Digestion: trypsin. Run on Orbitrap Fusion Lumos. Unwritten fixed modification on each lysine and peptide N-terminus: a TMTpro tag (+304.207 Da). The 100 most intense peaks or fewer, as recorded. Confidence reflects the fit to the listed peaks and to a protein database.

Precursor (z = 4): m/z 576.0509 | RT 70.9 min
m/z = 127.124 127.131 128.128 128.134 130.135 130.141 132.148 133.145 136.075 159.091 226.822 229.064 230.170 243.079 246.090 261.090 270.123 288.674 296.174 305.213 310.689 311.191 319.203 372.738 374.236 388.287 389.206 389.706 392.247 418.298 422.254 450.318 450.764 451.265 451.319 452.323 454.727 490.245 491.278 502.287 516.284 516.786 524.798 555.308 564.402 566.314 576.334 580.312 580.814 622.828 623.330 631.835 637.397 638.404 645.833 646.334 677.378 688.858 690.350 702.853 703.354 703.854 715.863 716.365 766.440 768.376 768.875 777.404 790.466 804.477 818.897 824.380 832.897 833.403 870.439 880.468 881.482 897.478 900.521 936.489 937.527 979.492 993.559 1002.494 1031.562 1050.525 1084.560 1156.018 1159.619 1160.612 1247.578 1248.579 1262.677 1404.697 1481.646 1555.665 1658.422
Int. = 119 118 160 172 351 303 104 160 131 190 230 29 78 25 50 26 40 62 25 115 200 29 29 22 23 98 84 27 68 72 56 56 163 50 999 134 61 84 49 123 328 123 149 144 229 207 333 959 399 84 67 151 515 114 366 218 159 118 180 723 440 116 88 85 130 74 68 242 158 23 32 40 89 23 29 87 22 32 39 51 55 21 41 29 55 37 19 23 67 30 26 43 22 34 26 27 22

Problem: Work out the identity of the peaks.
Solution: y1 +K (451.319) | y2 +W (637.397) | y2++ (319.203) | y3 +E (766.440) | y4 +M (897.478) | b2++ +RD (288.674) | b5++ +PVA (422.254) | b6 +G (900.521) | b6++ (450.764) | b7 +M (1031.562) | b7++ (516.284) | b8 +Q (1159.619) | b8++ (580.312) | b9++ +M (645.833) | b10 +N (1404.697) | b10++ (702.853) | b11++ +M (768.376) | b12++ +E (832.897) | y2-NH3++ (310.689) | b12-NH3++ (824.380) | int. ME-H2O (243.079) | int. MN (246.090) | int. ME (261.090) | Imm-W (159.091) | whole tag (305.213) | tag reporter (127.124) | tag reporter (127.131) | tag reporter (128.128) | tag reporter (128.134) | tag reporter (130.135) | tag reporter (130.141) | tag reporter (132.148) | tag reporter (133.145) | y2-NH3++ iso1 (311.191) | b6++ iso1 (451.265) | y1 iso1 (452.323) | b7++ iso1 (516.786) | b8++ iso1 (580.814) | y2 iso1 (638.404) | b9++ iso1 (646.334) | b10++ iso1 (703.354) | b10++ iso2 (703.854) | b11++ iso1 (768.875) | b12++ iso1 (833.403)

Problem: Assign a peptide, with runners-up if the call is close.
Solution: RDPVAGMQMNMEWK
Confidence: 99%
Lower-ranked matches: none

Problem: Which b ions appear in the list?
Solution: b2, b5, b6, b7, b8, b9, b10, b11 and b12.

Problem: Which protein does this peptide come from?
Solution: Uncharacterized protein (Bd1103, Q6MNX4), residues 207 to 220.

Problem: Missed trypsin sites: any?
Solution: Missed sites: 1, after R1.